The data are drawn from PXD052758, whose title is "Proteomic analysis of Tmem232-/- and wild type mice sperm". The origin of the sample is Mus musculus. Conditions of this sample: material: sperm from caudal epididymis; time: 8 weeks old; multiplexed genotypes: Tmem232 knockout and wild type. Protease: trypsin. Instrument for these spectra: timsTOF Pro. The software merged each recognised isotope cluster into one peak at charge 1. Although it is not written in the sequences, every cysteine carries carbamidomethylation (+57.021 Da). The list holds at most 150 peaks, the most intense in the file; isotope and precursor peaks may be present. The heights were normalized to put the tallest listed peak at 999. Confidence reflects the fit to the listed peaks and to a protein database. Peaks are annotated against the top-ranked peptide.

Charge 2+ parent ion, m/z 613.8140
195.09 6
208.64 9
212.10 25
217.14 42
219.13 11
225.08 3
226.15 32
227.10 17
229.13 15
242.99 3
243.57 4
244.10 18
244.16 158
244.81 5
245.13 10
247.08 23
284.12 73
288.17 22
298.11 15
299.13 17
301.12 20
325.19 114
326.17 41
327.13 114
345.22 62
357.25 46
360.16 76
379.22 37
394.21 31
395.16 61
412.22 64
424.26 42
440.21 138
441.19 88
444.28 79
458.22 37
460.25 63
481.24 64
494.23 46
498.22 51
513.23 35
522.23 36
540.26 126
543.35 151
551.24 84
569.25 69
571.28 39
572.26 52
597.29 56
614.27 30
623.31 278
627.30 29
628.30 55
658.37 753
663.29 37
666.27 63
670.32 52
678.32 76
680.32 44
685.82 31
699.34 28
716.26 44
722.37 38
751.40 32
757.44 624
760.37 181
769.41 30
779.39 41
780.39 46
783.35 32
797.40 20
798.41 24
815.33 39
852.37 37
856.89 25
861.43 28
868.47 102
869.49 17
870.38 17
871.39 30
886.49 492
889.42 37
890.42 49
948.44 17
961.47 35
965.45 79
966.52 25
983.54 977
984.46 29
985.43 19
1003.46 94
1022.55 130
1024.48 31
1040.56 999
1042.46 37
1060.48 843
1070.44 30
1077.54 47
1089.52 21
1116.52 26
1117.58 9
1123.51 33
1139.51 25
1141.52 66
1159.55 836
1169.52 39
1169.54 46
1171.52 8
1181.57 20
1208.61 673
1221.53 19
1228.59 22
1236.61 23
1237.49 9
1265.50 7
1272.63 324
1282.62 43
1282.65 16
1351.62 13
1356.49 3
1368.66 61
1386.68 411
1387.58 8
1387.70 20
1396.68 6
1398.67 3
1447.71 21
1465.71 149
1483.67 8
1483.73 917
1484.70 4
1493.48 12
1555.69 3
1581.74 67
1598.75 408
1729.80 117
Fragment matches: 244.16 [y2 +PK], 357.25 [y3 +L], 444.28 [y4 +S], 543.35 [y5 +V], 658.37 [y6 +D], 757.44 [y7 +V], 379.22 [y7²⁺], 886.49 [y8 +E], 983.54 [y9 +P], 1040.56 [y10 +G], 569.25 [b6], 783.35 [b8 +DV], 870.38 [b9 +S], 226.15 [y2-H2O], 868.47 [y8-H2O], 966.52 [y9-NH3], 1022.55 [y10-H2O], 551.24 [b6-H2O], 666.27 [b7-H2O], 852.37 [b9-H2O], 965.45 [b10-H2O], 284.12 [int EGP], 326.17 [int PEV], 540.26 [int PEVDV], 627.30 [int PEVDVS]
Best candidate: GEGPEVDVSLPK
Confidence: very high, 99%
PTMs: none
Calculated monoisotopic mass: 1225.6190 Da
Explained intensity: 38%
Precursor neutral mass: 1225.613 Da
Order not fixed by the main ion series: G1-E2, P11-K12